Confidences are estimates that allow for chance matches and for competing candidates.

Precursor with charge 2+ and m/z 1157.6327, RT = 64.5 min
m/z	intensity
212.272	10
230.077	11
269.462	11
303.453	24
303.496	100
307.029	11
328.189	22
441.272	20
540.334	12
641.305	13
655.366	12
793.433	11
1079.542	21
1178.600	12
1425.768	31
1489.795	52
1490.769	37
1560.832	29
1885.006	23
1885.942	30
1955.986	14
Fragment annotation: 1079.542 y11; 1489.795 y15; 1560.832 y16; 328.189 b3; 441.272 b4; 540.334 b5; 655.366 b6
ID: DVLLVDVAPLSLGIETAGGVM[Oxidation]TK (very likely)
Formula: C102H176N24O34S | Calculated monoisotopic mass: 2313.2502 Da | Error: +0.3 ppm | Intensity explained: 33% | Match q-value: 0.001 | Measured neutral mass: 2313.251 Da

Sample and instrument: Species of origin: Drosophila melanogaster. Peptides were generated by digestion with trypsin. Spectra were acquired by HCD fragmentation; the instrument was Q Exactive HF.